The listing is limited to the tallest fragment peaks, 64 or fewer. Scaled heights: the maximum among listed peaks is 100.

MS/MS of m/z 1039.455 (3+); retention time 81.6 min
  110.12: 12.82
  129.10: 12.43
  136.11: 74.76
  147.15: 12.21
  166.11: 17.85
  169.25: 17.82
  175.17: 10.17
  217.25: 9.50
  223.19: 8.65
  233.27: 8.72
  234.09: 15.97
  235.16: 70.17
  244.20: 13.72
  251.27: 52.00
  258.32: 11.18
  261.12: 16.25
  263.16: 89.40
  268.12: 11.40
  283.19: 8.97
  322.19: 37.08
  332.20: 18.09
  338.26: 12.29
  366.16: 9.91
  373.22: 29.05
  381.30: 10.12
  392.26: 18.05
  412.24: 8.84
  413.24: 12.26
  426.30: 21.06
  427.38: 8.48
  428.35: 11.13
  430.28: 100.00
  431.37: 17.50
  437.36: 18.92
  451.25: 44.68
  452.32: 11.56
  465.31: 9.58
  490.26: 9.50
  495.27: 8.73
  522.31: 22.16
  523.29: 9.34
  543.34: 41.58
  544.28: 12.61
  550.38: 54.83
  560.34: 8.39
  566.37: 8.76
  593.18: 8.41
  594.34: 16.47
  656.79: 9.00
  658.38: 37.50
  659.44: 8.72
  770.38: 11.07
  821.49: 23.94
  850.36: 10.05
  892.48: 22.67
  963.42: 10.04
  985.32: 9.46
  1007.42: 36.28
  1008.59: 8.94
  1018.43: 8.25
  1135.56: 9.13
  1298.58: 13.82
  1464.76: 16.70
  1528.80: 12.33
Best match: VYYPAPFM(ox)TNENLDM(ox)YQDAYDIGPEK - 65% / VYYPSPFMTNENLDM(ox)YQDAYDIGPEK - 35%
More than one peptide fits the precursor and some of the fragments.
Neutral mass: 3115.343 Da
What each peak is, taking the likeliest candidate: 430.28 y4, 263.16 b2, 136.11 imm. Y, 235.16 a2, 543.34 y5, 658.38 y6, 1007.42 y9, 373.22 y3, 821.49 y7, 892.48 y8, 426.30 b3, 431.37 y4 M+1, 594.34 b5, 1298.58 y11, 544.28 y5 M+1, 129.10 y1-18, 413.24 y4-17, 147.15 y1, 1135.56 y10, 1008.59 y9 M+1, 412.24 y4-18, 566.37 a5, 495.27 a4, 659.44 y6 M+1, 427.38 b3 M+1

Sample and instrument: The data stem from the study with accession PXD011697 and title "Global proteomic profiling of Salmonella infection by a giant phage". Cells pelleted, boiled in SDS buffer, separated on 12% SDS-PAGE, each lane cut into six slices, reduced (TCEP), alkylated (iodoacetamide), trypsin digested in gel; HPLC-ESI-MS/MS on Orbitrap Fusion Lumos. Experimental condition: organism: Salmonella enterica serovar Typhimurium; material: cells; medium: M9CA medium with glucose. The peptides come from proteins digested with trypsin. Data acquired on Orbitrap Fusion Lumos. Fragment m/z values are accurate only to about 0.5.